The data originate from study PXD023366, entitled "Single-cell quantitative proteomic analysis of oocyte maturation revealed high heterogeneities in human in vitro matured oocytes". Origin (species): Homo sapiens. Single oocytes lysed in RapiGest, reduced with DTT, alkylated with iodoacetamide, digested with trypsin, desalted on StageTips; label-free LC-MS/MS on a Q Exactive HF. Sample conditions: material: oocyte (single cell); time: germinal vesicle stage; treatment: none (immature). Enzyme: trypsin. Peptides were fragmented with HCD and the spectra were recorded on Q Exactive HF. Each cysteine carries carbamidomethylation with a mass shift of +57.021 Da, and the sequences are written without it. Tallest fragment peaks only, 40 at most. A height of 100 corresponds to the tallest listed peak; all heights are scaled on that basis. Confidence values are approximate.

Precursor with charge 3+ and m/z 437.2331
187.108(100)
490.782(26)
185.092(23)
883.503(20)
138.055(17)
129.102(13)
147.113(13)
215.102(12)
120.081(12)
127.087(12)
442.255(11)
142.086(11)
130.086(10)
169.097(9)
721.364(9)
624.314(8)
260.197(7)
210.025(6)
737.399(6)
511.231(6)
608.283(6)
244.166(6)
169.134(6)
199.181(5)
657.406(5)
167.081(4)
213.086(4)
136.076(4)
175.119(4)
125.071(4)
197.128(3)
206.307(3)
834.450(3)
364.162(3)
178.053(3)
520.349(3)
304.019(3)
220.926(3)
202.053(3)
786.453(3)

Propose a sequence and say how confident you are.
DVDPPEHFILK
Est. probability: 99%

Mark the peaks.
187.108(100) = a2
490.782(26) = y8++
185.092(23) = internal DP-CO
883.503(20) = y7
138.055(17) = ?
129.102(13) = y1-H2O
147.113(13) = y1
215.102(12) = b2
120.081(12) = immonium F
127.087(12) = ?
442.255(11) = y7++
142.086(11) = ?
130.086(10) = y1-NH3
169.097(9) = ?
721.364(9) = internal PPEHFI
624.314(8) = internal PEHFI
260.197(7) = y2
210.025(6) = ?
737.399(6) = internal PEHFIL
511.231(6) = internal PEHF
608.283(6) = internal PPEHF
244.166(6) = ?
169.134(6) = ?
199.181(5) = ?
657.406(5) = y5
167.081(4) = ?
213.086(4) = internal DP
136.076(4) = ?
175.119(4) = ?
125.071(4) = ?
197.128(3) = ?
206.307(3) = ?
834.450(3) = ?
364.162(3) = internal PEH
178.053(3) = ?
520.349(3) = y4
304.019(3) = ?
220.926(3) = ?
202.053(3) = ?
786.453(3) = y6

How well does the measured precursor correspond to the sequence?
Referenced to the computed m/z of 437.2311, the error is +4.6 ppm.

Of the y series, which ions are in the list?
y1, y2, y4, y5, y6, y7 and y8.